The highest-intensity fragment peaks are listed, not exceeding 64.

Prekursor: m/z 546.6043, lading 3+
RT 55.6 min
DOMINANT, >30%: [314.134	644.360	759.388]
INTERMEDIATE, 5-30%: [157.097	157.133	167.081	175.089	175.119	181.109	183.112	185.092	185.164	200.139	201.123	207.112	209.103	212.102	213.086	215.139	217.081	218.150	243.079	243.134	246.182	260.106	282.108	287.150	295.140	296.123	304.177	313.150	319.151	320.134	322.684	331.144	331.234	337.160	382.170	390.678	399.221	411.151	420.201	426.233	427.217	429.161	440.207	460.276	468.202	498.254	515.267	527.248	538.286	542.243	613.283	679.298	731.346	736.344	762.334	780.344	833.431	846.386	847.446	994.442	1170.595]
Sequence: MQAHPNTVDPSEIAK
ID confidence: firm, 99%
Mods: none
Molecular formula: C69H112N20O24S
Bond coverage: 10 of 14
Source protein: Ubiquinone biosynthesis O-methyltransferase (ubiG, Q5LWM6)
Protein positions: 1-15
Measured neutral mass: 1636.791 Da
Fragment annotation:
m/z 644.360: y6
m/z 759.388: y7
m/z 314.134: int(PSE)
m/z 218.150: y2
m/z 468.202: b4
m/z 209.103: int(AH)
m/z 212.102: int(PN)
m/z 322.684: y6++
m/z 780.344: b7
m/z 1170.595: y11
m/z 337.160: int(QAH)
m/z 331.234: y3
m/z 260.106: b2
m/z 762.334: b7-H2O
m/z 429.161: int(DPSE)
m/z 181.109: int(AH-CO)
m/z 440.207: b8++
m/z 313.150: int(PNT)
m/z 427.217: int(PSEI)
m/z 296.123: int(PSE-H2O)
m/z 201.123: y2-NH3
m/z 527.248: int(PNTVD)
m/z 390.678: b7++
m/z 295.140: int(PNT-H2O)
m/z 167.081: int(PS-H2O)
m/z 185.092: int(PS)
m/z 215.139: int(EI-CO)
m/z 679.298: b6
m/z 498.254: int(PSEIA)
m/z 331.144: b3
m/z 243.079: b2-NH3
m/z 460.276: y4
m/z 217.081: int(SE)
m/z 200.139: y2-H2O
m/z 243.134: int(EI)
m/z 420.201: int(AHPN)
m/z 213.086: int(DP)
m/z 157.097: int(PS-CO)
m/z 994.442: b9

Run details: Species in the dataset: Alteromonas macleodii and Ruegeria pomeroyi DSS-3. Conditions of this sample: strain: DSS-3; material: cells; medium: acetate. For digestion, trypsin was used. Acquisition was done on Orbitrap Fusion.